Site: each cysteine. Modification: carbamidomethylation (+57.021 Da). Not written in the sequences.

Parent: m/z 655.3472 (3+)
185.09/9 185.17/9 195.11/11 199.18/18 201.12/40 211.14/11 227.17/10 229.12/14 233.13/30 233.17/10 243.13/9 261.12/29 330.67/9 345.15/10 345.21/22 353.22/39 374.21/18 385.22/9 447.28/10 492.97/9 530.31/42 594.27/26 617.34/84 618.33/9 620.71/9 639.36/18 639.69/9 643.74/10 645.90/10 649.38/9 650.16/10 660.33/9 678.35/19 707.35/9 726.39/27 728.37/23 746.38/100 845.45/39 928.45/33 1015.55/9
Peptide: AAAPYINFTGLVESGANLR 0.90
Error: +1.8 ppm; Intensity explained: 39%; Cleavages seen: 5 of 18; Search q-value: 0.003; Termini: one end was not made by the enzyme; Stretches of unproven order: A1-T9, G10-L11, G15-R19
Ions assigned: y5 530.31, y6 +S 617.34, y7 +E 746.38, y8 +V 845.45, y10 +GL 1015.55, y3-NH3 385.22, y7-H2O 728.37, internal-PYI 374.21

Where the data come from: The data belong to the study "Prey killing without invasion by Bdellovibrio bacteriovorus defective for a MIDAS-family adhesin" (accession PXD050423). Sample details: organism: Escherichia coli prey with Bdellovibrio bacteriovorus predator; strain: B. bacteriovorus HD100 Δbd0875 on E. coli S17-1; material: empty bdelloplasts enriched by Percoll gradient; genotype: predator deletion of bd0875 (MIDAS adhesin). The protease used was trypsin. Peptides were fragmented with HCD and the spectra were recorded on Q Exactive.